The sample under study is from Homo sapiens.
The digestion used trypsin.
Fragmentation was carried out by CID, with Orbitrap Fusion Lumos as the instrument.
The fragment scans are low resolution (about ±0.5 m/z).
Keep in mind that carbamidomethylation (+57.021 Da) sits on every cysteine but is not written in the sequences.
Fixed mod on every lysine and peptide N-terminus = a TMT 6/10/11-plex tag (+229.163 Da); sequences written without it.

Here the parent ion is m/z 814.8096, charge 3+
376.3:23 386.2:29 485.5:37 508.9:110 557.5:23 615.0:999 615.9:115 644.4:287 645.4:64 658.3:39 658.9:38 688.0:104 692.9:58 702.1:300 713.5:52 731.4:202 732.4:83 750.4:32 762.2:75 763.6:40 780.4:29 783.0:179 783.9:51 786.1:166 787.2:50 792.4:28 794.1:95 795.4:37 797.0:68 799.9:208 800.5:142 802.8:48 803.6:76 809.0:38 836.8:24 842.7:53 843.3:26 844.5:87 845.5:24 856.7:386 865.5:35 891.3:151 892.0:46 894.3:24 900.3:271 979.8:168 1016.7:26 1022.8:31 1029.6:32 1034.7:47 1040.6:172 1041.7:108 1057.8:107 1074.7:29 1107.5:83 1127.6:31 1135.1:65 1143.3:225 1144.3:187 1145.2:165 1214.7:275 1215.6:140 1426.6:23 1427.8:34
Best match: VGVSSKPDSSPVLSPGNK [99%]
Modified residues: only the fixed ones
Formula: C99[13C]12H187N24[15N]3O33
Calculated monoisotopic mass: 2441.4098 Da
Precursor error: -1.2 ppm
Explained intensity: 61%
Organism: Homo sapiens
Observed mass: 2441.407 Da
Order taken from the database: S4-K6, P15-N17
Peak identities: y1 +K 376.3, y4 +PGN 644.4, y5 +S 731.4, y6 +L 844.5, y8 +PV 1040.6, y9 +S 1127.6, y10 +S 1214.7, y15^2 979.8, y17^2 +GV 1057.8, b2 +VG 386.2, b3 +V 485.5, b6 +SSK 1016.7, b6^2 508.9, b7^2 +P 557.5, b8^2 +D 615.0, b10^2 +SS 702.1, b11^2 +P 750.4, b12^2 +V 799.9, b13^2 +L 856.7, b14^2 +S 900.3, y5-H2O 713.5, b10-H2O^2 692.9, y4 13C 645.4, y5 13C 732.4, y6 13C 845.5, y8 13C 1041.7, y10 13C 1215.6